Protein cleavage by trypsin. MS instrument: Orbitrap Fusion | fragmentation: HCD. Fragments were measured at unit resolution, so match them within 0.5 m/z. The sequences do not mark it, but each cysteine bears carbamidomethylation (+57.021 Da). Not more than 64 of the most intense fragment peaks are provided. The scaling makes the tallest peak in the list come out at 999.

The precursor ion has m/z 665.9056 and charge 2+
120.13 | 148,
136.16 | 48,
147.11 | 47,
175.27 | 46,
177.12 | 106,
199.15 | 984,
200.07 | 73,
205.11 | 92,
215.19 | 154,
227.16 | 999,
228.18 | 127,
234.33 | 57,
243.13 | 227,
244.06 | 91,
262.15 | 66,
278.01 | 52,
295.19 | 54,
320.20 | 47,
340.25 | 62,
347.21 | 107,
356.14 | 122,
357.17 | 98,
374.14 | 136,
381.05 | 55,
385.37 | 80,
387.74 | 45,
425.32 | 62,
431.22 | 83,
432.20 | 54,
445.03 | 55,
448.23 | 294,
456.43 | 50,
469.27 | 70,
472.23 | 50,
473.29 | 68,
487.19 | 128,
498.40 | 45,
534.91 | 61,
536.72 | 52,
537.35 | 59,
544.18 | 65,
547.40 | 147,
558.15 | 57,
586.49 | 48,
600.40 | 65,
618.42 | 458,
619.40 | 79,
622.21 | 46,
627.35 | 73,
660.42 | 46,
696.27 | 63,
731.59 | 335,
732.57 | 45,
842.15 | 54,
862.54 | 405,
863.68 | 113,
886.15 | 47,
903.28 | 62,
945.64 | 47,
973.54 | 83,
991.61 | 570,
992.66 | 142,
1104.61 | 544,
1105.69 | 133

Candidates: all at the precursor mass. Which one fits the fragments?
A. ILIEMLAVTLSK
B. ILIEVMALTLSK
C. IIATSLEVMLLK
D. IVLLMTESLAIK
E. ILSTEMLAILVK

A
Matched b and y ions: 15 for A, 11 for B, 4 for C, 3 for D and 5 for E.

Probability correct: 0.99
Matched peaks: 147.11 [y1], 199.15 [a2], 227.16 [b2], 234.33 [y2], 340.25 [b3], 347.21 [y3], 431.22 [y4-NH3], 448.23 [y4], 469.27 [b4], 547.40 [y5], 618.42 [y6], 619.40 [y6 M+1], 731.59 [y7], 732.57 [y7 M+1], 862.54 [y8], 863.68 [y8 M+1], 973.54 [y9-H2O], 991.61 [y9], 992.66 [y9 M+1], 1104.61 [y10], 1105.69 [y10 M+1]